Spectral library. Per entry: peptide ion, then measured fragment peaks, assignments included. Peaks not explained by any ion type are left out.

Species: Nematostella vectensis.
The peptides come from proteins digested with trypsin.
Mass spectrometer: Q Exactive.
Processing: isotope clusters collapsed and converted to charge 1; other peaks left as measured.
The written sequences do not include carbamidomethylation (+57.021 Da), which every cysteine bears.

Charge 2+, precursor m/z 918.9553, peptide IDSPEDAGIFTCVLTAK
129.103 (13) y(1)-H2O,
130.086 (8) y(1)-NH3,
147.113 (10) y(1),
157.098 (5) int(SP-CO),
185.092 (8) int(SP),
197.129 (2) int(LT-H2O),
199.108 (11) int(PE-CO),
201.123 (7) a(2),
203.067 (2) int(DS),
215.139 (3) int(LT),
218.150 (13) y(2),
227.103 (22) int(PE),
229.118 (20) b(2),
242.150 (9) int(AGI),
296.123 (9) int(SPE-H2O),
314.134 (7) int(SPE),
316.150 (7) b(3),
319.198 (29) y(3),
342.130 (43) int(PED),
357.176 (3) int(DAGI),
389.216 (3) int(AGIF),
413.165 (16) int(PEDA),
429.162 (16) int(DSPE),
432.282 (20) y(4),
470.187 (7) int(PEDAG),
474.238 (2) int(TCVL),
531.352 (7) y(5),
583.271 (8) int(PEDAGI),
639.264 (3) b(6)-H2O,
691.379 (12) y(6),
710.302 (3) b(7)-H2O,
728.310 (8) b(7),
767.322 (3) b(8)-H2O,
785.333 (8) b(8),
792.429 (32) y(7),
898.413 (3) b(9),
939.496 (99) y(8),
1052.581 (23) y(9),
1109.601 (100) y(10),
1180.641 (34) y(11),
1295.663 (44) y(12),
1424.696 (9) y(13),
1503.752 (7) y(14)-H2O,
1521.759 (89) y(14),
1590.775 (15) y(15)-H2O,
1608.799 (16) y(15)
Match confidence: firm, 99%

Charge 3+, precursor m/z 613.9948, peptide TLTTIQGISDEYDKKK
129.102 (30) y(1)-H2O,
130.086 (9) y(1)-NH3,
136.076 (5) Imm-Y,
147.112 (12) y(1),
185.092 (8) int(TT-H2O),
187.144 (100) a(2),
201.124 (3) int(IS),
203.102 (6) int(TT),
215.139 (25) b(2),
242.150 (6) int(IQ),
257.197 (3) y(2)-H2O,
275.207 (10) y(2),
298.175 (12) b(3)-H2O,
316.187 (3) b(3),
399.223 (6) b(4)-H2O,
403.302 (7) y(3),
506.753 (5) y(8)++,
518.329 (2) y(4),
591.801 (6) y(10)++,
608.320 (3) prec-NH3+++,
646.829 (6) y(11)-H2O++,
810.440 (2) y(6),
1012.496 (24) y(8),
1125.578 (5) y(9),
1182.599 (23) y(10),
1293.635 (31) y(11)-NH3,
1310.658 (12) y(11),
1423.742 (16) y(12),
1524.789 (15) y(13),
1625.834 (73) y(14)
Match confidence: firm, 99%